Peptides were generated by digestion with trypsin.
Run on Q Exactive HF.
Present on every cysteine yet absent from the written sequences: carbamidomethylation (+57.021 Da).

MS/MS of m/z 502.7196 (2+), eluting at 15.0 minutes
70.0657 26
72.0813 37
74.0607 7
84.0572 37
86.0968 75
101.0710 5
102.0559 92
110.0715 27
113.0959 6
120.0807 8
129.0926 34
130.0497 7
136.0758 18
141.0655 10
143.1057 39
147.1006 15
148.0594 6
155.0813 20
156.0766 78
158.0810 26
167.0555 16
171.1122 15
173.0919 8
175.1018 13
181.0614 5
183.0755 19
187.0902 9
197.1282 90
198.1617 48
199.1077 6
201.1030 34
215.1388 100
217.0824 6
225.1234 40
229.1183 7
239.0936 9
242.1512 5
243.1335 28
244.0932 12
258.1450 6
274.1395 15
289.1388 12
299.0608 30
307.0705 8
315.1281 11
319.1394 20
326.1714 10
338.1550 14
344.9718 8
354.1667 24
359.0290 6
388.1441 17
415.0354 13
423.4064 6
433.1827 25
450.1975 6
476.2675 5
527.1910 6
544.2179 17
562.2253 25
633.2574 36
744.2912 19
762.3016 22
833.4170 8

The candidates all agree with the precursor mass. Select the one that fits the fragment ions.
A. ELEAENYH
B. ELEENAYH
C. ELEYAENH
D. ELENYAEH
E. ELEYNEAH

A, sequence ELEAENYH.

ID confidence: confident
Ion assignments: [(156.0766, "y1"), (319.1394, "y2"), (433.1827, "y3"), (562.2253, "y4"), (633.2574, "y5"), (762.3016, "y6"), (243.1335, "b2"), (544.2179, "y4-H2O"), (744.2912, "y6-H2O"), (225.1234, "b2-H2O"), (354.1667, "b3-H2O"), (102.0559, "a1"), (215.1388, "a2"), (244.0932, "EN internal"), (315.1281, "AEN internal"), (86.0968, "imm L/I"), (110.0715, "imm H"), (136.0758, "imm Y")]